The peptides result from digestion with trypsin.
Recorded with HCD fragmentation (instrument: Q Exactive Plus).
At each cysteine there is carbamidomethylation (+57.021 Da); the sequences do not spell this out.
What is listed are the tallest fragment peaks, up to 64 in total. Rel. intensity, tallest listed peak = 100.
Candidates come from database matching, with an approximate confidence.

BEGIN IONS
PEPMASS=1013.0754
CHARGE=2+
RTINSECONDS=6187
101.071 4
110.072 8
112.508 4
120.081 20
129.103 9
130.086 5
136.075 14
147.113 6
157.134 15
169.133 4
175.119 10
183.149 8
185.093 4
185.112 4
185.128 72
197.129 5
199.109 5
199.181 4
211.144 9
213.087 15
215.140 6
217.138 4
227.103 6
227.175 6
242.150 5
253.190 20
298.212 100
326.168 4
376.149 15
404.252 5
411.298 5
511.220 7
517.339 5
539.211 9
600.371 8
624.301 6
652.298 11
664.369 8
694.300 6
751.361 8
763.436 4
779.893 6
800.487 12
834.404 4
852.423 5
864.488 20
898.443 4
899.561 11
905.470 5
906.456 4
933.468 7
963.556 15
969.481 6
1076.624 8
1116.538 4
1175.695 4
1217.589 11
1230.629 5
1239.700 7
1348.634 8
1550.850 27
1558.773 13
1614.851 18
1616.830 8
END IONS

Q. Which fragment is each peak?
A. 147.113 (y1), 404.252 (y4), 517.339 (y5), 664.369 (y6), 763.436 (y7), 864.488 (y8), 963.556 (y9), 1076.624 (y10), 1239.700 (y11), 1614.851 (y14), 185.128 (b2), 298.212 (b3), 411.298 (b4), 129.103 (y1-H2O), 130.086 (y1-NH3), 600.371 (y6-CH4SO), 800.487 (y8-CH4SO), 899.561 (y9-CH4SO), 1550.850 (y14-CH4SO), 157.134 (a2), 183.149 (int LP-CO), 185.093 (int PD-CO), 199.181 (int LL-CO), 211.144 (int LP), 213.087 (int PD), 227.175 (int LL), 376.149 (int PDY), 539.211 (int PDYY), 652.298 (int PDYYL), 751.361 (int PDYYLV), 136.075 (immonium Y)

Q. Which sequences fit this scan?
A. ALLLPDYYLVTVM(ox)LSGIK (0.99)
Another precursor seems to contribute: ELPEPLMTFAQYGDFLR/2 at m/z 1014.00, with 175.119 (y1), 898.443 (y7), 969.481 (y8), 1217.589 (y10), 1348.634 (y11), 1558.773 (y13)